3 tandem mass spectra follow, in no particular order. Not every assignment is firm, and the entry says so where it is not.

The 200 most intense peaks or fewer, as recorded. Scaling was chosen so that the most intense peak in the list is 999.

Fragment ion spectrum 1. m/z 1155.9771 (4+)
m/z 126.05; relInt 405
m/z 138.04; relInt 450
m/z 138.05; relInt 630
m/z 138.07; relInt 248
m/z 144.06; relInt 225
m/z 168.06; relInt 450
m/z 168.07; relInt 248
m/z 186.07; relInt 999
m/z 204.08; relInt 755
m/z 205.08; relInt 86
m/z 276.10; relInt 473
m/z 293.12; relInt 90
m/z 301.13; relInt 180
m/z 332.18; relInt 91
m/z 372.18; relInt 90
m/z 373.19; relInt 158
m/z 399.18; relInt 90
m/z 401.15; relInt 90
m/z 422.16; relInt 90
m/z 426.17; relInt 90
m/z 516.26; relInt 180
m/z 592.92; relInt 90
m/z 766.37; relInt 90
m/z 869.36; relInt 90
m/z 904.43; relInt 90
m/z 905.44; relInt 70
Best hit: none found

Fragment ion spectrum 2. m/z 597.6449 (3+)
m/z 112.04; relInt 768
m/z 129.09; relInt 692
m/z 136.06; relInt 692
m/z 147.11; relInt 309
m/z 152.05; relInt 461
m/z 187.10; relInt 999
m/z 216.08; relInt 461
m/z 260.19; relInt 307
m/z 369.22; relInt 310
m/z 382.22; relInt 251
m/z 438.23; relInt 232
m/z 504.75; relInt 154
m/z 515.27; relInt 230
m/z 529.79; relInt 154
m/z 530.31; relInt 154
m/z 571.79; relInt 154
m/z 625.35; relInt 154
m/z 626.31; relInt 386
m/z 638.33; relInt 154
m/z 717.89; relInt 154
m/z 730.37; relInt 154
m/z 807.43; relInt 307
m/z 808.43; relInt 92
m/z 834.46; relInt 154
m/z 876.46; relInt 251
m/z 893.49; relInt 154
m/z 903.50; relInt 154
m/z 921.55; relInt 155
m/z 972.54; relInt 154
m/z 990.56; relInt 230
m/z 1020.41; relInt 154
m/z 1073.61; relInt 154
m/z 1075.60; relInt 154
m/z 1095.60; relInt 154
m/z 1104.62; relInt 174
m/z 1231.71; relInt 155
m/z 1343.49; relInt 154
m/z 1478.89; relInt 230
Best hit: not identified

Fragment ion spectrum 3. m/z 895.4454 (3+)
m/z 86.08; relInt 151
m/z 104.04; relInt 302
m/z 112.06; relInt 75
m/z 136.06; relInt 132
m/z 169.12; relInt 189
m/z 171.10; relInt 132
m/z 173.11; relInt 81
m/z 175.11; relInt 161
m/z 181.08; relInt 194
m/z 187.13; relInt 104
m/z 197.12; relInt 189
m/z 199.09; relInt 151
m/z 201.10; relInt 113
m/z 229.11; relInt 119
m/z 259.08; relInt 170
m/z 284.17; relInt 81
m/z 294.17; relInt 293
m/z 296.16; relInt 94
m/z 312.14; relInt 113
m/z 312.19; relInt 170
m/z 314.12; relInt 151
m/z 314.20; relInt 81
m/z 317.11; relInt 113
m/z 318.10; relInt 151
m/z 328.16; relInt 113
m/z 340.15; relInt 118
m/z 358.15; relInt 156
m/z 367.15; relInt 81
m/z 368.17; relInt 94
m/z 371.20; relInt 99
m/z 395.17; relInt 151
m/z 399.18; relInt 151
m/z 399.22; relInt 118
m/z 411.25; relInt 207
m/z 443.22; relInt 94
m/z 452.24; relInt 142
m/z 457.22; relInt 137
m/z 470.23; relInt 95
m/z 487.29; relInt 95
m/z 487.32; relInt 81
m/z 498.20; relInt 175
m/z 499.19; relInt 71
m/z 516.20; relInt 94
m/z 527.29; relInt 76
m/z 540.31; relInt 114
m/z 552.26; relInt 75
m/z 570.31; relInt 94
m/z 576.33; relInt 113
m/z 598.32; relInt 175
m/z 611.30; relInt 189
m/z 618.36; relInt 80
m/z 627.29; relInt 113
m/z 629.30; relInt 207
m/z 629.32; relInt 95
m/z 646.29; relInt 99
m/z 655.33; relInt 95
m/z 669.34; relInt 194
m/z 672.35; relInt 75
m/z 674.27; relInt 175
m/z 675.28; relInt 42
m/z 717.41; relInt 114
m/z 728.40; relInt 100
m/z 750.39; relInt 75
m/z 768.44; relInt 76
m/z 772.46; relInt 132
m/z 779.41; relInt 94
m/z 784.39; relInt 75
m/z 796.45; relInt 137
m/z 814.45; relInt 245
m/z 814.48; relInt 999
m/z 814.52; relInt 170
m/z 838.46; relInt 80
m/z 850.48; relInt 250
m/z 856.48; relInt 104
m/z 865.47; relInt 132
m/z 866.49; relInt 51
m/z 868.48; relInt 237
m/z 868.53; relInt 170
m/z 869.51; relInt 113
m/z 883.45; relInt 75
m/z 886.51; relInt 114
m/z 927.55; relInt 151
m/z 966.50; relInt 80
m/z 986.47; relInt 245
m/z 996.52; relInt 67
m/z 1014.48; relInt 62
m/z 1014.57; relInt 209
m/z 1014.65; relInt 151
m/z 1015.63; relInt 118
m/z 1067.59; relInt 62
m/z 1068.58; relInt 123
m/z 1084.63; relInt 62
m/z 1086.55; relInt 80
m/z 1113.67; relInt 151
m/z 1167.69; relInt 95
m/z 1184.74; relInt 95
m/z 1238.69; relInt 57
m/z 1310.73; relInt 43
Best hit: none found

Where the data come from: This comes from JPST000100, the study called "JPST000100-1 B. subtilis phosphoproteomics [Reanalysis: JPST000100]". Sample organism: Bacillus subtilis. Proteolytic enzyme: trypsin. Instrument = TripleTOF 5600.